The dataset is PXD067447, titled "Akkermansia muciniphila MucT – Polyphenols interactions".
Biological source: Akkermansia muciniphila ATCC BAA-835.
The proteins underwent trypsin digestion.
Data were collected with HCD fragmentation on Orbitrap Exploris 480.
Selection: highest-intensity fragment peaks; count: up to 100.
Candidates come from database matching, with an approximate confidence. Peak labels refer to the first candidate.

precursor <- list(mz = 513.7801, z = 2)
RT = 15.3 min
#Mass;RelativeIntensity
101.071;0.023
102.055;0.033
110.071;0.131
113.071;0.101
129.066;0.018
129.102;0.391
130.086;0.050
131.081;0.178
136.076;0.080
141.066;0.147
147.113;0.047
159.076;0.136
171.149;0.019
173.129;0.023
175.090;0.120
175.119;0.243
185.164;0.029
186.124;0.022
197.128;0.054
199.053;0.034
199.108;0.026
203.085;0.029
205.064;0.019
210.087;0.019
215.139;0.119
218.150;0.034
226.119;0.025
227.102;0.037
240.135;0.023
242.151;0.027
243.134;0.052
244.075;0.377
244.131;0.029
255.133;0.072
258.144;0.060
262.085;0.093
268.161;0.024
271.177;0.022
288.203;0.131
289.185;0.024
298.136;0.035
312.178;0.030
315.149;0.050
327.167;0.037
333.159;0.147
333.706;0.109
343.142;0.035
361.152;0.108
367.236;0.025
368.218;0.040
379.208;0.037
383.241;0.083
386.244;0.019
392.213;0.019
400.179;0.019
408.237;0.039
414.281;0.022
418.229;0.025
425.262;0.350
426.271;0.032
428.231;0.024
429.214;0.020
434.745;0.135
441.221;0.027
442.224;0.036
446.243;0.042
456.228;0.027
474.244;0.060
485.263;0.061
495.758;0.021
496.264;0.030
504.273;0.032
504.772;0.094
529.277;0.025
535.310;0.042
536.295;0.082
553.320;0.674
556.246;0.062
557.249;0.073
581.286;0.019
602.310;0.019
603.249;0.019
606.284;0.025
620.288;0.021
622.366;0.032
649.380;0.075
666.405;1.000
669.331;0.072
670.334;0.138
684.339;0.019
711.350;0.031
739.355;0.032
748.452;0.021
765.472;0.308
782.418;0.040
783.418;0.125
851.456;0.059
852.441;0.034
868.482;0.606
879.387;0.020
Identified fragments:
| m/z | ion |
|---|---|
| 101.071 | imm Q |
| 110.071 | imm H |
| 131.081 | a2 |
| 141.066 | b2-H2O |
| 159.076 | b2 |
| 175.090 | CV-CO internal |
| 175.119 | y1 |
| 203.085 | CV internal |
| 205.064 | TC internal |
| 242.151 | LQ internal |
| 244.075 | b3-H2O |
| 262.085 | b3 |
| 271.177 | y2-NH3 |
| 288.203 | y2 |
| 333.159 | a4 |
| 333.706 | y5^2+ |
| 343.142 | b4-H2O |
| 361.152 | b4 |
| 379.208 | LQH internal |
| 383.241 | y6^2+ |
| 408.237 | y3-NH3 |
| 425.262 | y3 |
| 434.745 | y7^2+ |
| 456.228 | b5-H2O |
| 485.263 | y8^2+ |
| 504.772 | prec-H2O^2+ |
| 535.310 | y4-H2O |
| 536.295 | y4-NH3 |
| 553.320 | y4 |
| 649.380 | y5-NH3 |
| 666.405 | y5 |
| 739.355 | b7 |
| 748.452 | y6-NH3 |
| 765.472 | y6 |
| 851.456 | y7-NH3 |
| 852.441 | b8 |
| 868.482 | y7 |
Top hit: GTCVLQHIR
Reliability: 99%
Runners-up: none
Explained intensity: 67% | Bond coverage: 8 of 8 | Protein match: Alpha-2-macroglobulin domain protein (Amuc_1565, B2ULJ9) | Species: Akkermansia muciniphila | Precursor neutral mass: 1025.546 Da